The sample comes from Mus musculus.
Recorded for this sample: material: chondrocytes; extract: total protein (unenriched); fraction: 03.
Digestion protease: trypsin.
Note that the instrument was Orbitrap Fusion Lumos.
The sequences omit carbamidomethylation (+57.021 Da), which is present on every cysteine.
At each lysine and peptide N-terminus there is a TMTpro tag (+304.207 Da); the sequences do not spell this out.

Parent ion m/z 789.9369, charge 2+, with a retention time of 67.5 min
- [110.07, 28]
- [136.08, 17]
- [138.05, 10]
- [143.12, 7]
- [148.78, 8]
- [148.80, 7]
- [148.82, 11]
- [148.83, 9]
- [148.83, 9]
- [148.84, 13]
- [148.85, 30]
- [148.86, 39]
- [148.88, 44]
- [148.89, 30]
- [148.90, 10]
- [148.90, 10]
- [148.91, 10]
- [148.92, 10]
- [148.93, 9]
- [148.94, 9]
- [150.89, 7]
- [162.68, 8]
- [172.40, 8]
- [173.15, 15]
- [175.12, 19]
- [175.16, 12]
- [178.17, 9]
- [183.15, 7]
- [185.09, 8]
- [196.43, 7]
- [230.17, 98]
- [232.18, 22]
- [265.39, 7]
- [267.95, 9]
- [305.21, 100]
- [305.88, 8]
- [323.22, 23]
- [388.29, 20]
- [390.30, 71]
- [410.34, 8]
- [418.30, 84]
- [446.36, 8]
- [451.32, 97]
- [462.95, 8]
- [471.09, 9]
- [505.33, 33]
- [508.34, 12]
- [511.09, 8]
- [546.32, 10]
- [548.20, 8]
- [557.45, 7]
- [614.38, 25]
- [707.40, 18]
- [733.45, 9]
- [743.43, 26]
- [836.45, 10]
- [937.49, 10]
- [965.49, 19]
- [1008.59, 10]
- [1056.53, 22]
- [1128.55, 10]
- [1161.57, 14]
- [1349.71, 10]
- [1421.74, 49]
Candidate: ISW(ox)EEYK [fairly high]
Mass error: +0.4 ppm
Precursor neutral mass: 1577.859 Da
Order not fixed by the main ion series: none
Annotation:
y1: 451.32
y2: 614.38
y3: 743.43
y6: 1161.57
b1: 418.30
b2: 505.33
b3: 707.40
b5: 965.49
b6: 1128.55
y5-H2O: 1056.53
a1: 390.30
a5: 937.49
int. SW(ox)EE: 548.20
imm. Y: 136.08
cleaved tag: 305.21